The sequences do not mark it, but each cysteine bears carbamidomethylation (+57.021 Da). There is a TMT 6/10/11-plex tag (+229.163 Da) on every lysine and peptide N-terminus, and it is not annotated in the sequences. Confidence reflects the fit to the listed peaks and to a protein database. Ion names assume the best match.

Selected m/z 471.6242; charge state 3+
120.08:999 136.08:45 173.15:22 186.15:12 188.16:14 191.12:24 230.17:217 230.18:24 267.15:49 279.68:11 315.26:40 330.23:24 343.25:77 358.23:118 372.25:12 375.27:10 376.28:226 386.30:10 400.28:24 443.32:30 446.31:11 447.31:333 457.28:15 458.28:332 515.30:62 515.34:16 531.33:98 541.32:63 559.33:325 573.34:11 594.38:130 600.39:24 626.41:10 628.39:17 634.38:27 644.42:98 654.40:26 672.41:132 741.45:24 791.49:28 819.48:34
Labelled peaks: 376.28 is y1 | 447.31 is y2 | 594.38 is y3 | 741.45 is y4 | 343.25 is b1 | 458.28 is b2 | 559.33 is b3 | 672.41 is b4 | 819.48 is b5 | 541.32 is b3-H2O | 654.40 is b4-H2O | 315.26 is a1 | 531.33 is a3 | 644.42 is a4 | 791.49 is a5 | 120.08 is imm. F | 230.17 is tag ion
Candidates, best first:
1. LDTIFFAK | 0.99
Mods: only the fixed ones
Monoisotopic mass: 1411.8481 Da
Mass error: +1.9 ppm
Intensity explained: 84%
Cleavages seen: 7 of 7
Species: Homo sapiens
Observed mass: 1411.851 Da

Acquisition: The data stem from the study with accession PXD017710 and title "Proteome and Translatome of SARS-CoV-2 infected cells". The sample was sourced from Homo sapiens. Experimental condition: run type: fraction series; material: cells; fraction: 7. Digested with trypsin. Data were collected with HCD fragmentation on Q Exactive HF.